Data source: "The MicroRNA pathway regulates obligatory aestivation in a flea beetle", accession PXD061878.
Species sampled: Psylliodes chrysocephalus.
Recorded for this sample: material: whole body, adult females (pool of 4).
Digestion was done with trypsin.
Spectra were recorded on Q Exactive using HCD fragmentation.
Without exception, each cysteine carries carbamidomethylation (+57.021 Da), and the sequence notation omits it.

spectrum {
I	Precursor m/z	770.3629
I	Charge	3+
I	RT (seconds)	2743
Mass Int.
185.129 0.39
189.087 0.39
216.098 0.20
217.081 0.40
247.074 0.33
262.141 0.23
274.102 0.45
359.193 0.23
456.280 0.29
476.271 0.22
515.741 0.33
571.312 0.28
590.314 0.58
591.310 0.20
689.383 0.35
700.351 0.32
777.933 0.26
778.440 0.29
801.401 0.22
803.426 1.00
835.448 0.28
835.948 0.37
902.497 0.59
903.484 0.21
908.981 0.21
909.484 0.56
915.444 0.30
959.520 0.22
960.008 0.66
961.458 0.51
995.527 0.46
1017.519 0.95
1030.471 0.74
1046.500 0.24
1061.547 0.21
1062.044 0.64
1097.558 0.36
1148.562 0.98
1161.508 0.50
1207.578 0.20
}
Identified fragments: 262.14 -> y2; 476.27 -> y4; 590.31 -> y5; 689.38 -> y6; 803.43 -> y7; 902.50 -> y8; 1017.52 -> y9; 1148.56 -> y10; 456.28 -> b4; 571.31 -> b5; 700.35 -> b6; 801.40 -> b7; 915.44 -> b8; 1030.47 -> b9; 515.74 -> b9^2+; 1161.51 -> b10; 216.10 -> TN internal; 247.07 -> N(deam)M internal
Top hit: KVEVDETNN(deam)MMDVNVNTLDK
Reliability: strong
Alternative assignments: KVEVDETN(deam)NMMDVNVNTLDK, very weak
The fragments leave the site open.
Calculated monoisotopic mass: 2308.0563 Da | Error: +4.6 ppm | Explained intensity: 52% | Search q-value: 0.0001 | Protein: Uncharacterized protein (PSYICH_LOCUS1754, A0A9P0CJC7) | Organism: Psylliodes chrysocephalus | Residues the ladder does not order: K1-V4, T17-L18, D19-K20